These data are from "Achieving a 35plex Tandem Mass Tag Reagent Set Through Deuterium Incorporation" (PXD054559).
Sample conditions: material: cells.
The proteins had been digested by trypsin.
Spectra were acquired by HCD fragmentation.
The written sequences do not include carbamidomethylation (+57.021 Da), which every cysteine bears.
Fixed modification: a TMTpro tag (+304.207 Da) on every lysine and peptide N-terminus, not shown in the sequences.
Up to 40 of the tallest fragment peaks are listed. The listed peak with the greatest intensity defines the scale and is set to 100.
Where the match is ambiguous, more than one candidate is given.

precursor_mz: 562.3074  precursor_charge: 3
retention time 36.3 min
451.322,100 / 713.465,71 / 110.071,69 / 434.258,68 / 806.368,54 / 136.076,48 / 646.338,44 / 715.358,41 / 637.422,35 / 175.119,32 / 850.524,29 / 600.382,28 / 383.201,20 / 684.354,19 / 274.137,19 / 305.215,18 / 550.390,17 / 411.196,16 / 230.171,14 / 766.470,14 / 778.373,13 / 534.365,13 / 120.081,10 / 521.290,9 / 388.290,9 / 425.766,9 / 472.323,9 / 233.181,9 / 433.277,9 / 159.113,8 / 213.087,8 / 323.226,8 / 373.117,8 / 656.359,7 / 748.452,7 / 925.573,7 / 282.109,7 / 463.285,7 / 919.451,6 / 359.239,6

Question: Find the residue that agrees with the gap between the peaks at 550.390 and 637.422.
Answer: A residue mass of 87.032, that of serine (S), matches the observed gap of 87.032.

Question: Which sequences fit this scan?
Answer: EPDCLESVK
Estimated confidence: 99%

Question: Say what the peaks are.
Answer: tag ion 305.215; internal-PDC 373.117; b1 434.258; y1 451.322; y2 550.390; y3 637.422; b3 646.338; y4-H2O 748.452; y4 766.470; a4 778.373; b4 806.368; b5 919.451

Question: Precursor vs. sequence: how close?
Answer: The theoretical value, m/z 562.3072, yields a relative error of +0.3 ppm.

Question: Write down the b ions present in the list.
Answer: b1, b3, b4 and b5.

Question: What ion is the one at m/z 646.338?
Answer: The peak at m/z 646.338 is b3: the first 3 residues (EPD), charge 1+.